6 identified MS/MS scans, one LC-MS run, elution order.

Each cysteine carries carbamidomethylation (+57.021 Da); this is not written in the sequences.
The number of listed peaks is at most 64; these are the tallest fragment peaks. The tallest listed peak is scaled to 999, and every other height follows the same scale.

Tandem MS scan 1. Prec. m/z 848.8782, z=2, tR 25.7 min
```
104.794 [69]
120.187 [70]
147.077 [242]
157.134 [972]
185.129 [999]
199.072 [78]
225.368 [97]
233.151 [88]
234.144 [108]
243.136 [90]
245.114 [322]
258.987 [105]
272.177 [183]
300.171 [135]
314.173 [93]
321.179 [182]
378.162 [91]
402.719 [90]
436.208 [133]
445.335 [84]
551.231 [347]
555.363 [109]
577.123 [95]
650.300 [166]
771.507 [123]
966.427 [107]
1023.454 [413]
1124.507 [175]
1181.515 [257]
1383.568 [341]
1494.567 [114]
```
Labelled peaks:
a2+ 157.134
b2+ 185.129
y2+ 234.144
LE internal 243.136
b3+ 314.173
y3+ 321.179
y4+ 436.208
y5+ 551.231
y6+ 650.300
y9+ 966.427
y10+ 1023.454
y11+ 1124.507
y12+ 1181.515
y14+ 1383.568
Candidate: ALESDGTGSTQVDDSSK
Conf.: 0.99

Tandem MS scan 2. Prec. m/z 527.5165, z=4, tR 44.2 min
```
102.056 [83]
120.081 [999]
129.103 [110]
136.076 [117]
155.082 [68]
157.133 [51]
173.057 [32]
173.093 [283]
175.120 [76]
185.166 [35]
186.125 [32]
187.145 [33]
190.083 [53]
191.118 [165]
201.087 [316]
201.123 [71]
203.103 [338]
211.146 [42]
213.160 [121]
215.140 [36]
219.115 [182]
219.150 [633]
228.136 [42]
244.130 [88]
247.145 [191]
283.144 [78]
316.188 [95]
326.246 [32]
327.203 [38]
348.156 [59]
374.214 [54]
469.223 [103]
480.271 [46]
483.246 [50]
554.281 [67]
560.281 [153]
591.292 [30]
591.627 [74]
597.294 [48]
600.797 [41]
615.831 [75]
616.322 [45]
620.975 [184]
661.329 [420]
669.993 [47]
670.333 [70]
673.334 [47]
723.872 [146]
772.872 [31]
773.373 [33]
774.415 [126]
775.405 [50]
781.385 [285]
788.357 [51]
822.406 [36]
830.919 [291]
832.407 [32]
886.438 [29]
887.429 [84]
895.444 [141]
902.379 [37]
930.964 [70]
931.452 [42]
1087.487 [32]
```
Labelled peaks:
imm. E 102.056
imm. F 120.081
DG internal 173.057
AE-CO internal 173.093
y1+ 175.120
GK internal 186.125
IT-CO internal 187.145
FA-CO internal 191.118
AE internal 201.087
IT internal 215.140
FA internal 219.115
a2+ 219.150
b2+ 247.145
FAE internal 348.156
y3+ 374.214
y9++ 480.271
y15+++ 554.281
y5+ 560.281
y16+++ 597.294
y11++ 615.831
y17+++ 620.975
b6+ 661.329
y18+++ 669.993
y18+++ 13C 670.333
y12++ 673.334
b13++ 723.872
y14-NH3++ 772.872
y14-NH3++ 13C 773.373
y7+ 774.415
y14++ 781.385
y15-NH3++ 822.406
y15++ 830.919
y16-H2O++ 886.438
y16++ 895.444
y17++ 930.964
b17++ 931.452
Candidate: VFAEVDTDRDGKITGEQAR
Conf.: 0.99

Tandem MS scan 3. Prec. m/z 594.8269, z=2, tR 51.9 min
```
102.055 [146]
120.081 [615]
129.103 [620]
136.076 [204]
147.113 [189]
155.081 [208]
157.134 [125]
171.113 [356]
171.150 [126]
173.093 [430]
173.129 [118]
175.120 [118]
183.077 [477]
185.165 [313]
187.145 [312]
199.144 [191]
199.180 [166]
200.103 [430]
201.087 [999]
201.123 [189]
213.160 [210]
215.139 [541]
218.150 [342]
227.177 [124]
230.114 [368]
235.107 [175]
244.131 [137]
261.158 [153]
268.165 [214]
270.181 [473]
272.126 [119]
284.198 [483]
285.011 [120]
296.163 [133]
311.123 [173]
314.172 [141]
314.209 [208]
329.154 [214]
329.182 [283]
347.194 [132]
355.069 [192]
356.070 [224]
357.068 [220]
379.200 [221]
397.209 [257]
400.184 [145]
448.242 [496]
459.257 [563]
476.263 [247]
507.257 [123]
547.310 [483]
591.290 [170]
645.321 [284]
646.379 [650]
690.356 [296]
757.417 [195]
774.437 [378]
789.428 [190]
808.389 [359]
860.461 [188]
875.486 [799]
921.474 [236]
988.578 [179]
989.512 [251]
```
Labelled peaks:
a1+ 102.055
y1-H2O+ 129.103
y1+ 147.113
a2+ 173.093
b2-H2O+ 183.077
b2+ 201.087
y2-NH3+ 201.123
y2+ 218.150
b3-H2O+ 296.163
b3+ 314.172
y3-H2O+ 329.182
y3+ 347.194
b4-H2O+ 397.209
y4+ 448.242
y5+ 547.310
y6+ 646.379
y7-NH3+ 757.417
y7+ 774.437
y8+ 875.486
y9+ 988.578
Candidate: EAITQVVTEAK
Conf.: 0.99
Likely co-fragmented peptide: GVILYGEPGTGK/2 at m/z 595.82, with b3+ 270.181, y5+ 459.257, y7+ 645.321, y8+ 808.389, y9+ 921.474

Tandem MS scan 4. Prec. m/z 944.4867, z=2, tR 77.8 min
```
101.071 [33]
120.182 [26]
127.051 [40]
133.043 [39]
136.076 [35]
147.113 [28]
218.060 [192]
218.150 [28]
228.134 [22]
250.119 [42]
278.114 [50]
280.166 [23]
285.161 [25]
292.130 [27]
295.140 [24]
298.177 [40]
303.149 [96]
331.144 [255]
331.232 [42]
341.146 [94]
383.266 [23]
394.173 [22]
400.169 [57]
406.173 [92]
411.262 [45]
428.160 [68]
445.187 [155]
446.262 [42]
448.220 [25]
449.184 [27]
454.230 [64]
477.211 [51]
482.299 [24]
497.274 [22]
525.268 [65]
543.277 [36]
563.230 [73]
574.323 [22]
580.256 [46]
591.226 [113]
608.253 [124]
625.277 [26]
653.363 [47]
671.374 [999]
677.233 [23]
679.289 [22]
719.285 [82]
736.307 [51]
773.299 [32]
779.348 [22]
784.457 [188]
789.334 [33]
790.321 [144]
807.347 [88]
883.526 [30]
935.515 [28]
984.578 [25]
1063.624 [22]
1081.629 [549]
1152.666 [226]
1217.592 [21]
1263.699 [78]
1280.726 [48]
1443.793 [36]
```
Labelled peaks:
imm. Q 101.071
a1+ 133.043
imm. Y 136.076
y1+ 147.113
b2+ 218.060
y2+ 218.150
IN internal 228.134
NY-CO internal 250.119
NY internal 278.114
PTV-H2O internal 280.166
YQ internal 292.130
PTV internal 298.177
a3+ 303.149
b3+ 331.144
y3+ 331.232
PGAD internal 341.146
NYQ internal 406.173
PTVI internal 411.262
b4-NH3+ 428.160
b4+ 445.187
y4+ 446.262
GINY internal 448.220
PGADL internal 454.230
NYQA internal 477.211
PGADLA internal 525.268
y6+ 574.323
a5+ 580.256
b5-NH3+ 591.226
b5+ 608.253
y7-H2O+ 653.363
y7+ 671.374
b6-NH3+ 719.285
b6+ 736.307
a7+ 779.348
y8+ 784.457
b7-H2O+ 789.334
b7-NH3+ 790.321
b7+ 807.347
y9+ 883.526
y10+ 984.578
y11-H2O+ 1063.624
y11+ 1081.629
y12+ 1152.666
b11+ 1217.592
y13-NH3+ 1263.699
y13+ 1280.726
y14+ 1443.793
Candidate: CGINYQAPTVIPGADLAK
Conf.: 0.99

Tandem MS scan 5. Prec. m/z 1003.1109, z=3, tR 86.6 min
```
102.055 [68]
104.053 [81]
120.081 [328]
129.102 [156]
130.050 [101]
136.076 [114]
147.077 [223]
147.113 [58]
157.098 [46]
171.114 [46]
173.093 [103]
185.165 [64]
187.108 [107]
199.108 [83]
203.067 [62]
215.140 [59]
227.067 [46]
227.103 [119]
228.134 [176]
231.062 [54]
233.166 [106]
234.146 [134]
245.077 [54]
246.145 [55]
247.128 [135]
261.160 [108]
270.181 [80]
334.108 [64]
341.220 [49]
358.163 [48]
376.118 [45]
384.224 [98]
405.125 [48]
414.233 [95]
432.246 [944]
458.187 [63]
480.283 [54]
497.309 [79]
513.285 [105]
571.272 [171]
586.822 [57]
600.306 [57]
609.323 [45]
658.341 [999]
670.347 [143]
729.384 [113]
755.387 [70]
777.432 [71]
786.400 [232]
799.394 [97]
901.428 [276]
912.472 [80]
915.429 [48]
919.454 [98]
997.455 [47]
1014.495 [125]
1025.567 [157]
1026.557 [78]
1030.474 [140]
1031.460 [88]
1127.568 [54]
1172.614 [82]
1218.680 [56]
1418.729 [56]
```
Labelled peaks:
imm. E 102.055
imm. M 104.053
a2+ 129.102
y1+ 147.113
b2+ 157.098
PT-CO internal 171.114
PT internal 199.108
SD internal 203.067
ED-H2O internal 227.067
PE internal 227.103
IN internal 228.134
y2+ 234.146
ED internal 245.077
b3+ 270.181
SDM internal 334.108
INL internal 341.220
IED internal 358.163
DME internal 376.118
b4+ 384.224
SDSD internal 405.125
y4-H2O+ 414.233
y4+ 432.246
b5-NH3+ 480.283
b5+ 497.309
b6-NH3+ 609.323
y6+ 658.341
y7+ 729.384
b7+ 755.387
y8+ 786.400
y9+ 901.428
b8+ 915.429
b9+ 1014.495
y10+ 1030.474
b10+ 1127.568
Candidate: GVINLEECVIEDASDSDMEDGAPEPTSK
Conf.: 0.99

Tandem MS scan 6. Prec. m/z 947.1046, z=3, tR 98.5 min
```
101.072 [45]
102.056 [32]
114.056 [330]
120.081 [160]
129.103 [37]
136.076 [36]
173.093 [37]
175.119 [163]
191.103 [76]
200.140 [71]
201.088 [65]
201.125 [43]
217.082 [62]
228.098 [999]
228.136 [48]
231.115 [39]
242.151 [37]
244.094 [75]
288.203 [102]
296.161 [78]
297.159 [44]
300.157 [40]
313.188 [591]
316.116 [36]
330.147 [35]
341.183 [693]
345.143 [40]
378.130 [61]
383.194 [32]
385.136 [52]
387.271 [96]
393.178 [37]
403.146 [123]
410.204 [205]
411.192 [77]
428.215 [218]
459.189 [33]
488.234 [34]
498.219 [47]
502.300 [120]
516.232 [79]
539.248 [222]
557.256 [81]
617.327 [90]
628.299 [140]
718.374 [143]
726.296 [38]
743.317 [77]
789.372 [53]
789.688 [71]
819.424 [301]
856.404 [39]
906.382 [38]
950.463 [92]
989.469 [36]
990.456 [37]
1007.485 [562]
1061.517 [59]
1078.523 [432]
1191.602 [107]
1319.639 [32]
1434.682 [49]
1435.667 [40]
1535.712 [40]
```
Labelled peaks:
imm. Q 101.072
imm. E 102.056
b1+ 114.056
imm. F 120.081
AT internal 173.093
y1+ 175.119
NI-CO internal 200.140
EA internal 201.088
IS internal 201.125
SE internal 217.082
b2+ 228.098
NI internal 228.136
QL internal 242.151
DQ internal 244.094
y2+ 288.203
ADI internal 300.157
a3+ 313.188
EAD internal 316.116
b3+ 341.183
TDQ internal 345.143
FDD internal 378.130
y3+ 387.271
SEAD internal 403.146
b4-H2O+ 410.204
b4-NH3+ 411.192
b4+ 428.215
y4+ 502.300
b5-H2O+ 539.248
b5+ 557.256
y5+ 617.327
b6+ 628.299
y6+ 718.374
b7-NH3+ 726.296
b7+ 743.317
y7+ 819.424
b8+ 856.404
y8+ 950.463
y9-H2O+ 989.469
y9-NH3+ 990.456
y9+ 1007.485
y10+ 1078.523
y11+ 1191.602
y13+ 1434.682
Candidate: (+42.01)-ANISEADIFDDATDQLAGMTTDDVLR
Conf.: 0.99

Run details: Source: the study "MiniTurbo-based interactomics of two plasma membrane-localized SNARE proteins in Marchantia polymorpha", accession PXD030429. The sample derives from Marchantia polymorpha. Streptavidin or Myc-Trap pulldown, on-bead trypsin digestion, stage-tip desalting; nanoLC C18 (EASY-nLC) coupled to Q Exactive (Plus), DDA Top10/Top15 HCD. Cleavage enzyme: trypsin. How were the spectra acquired? On Q Exactive, using HCD.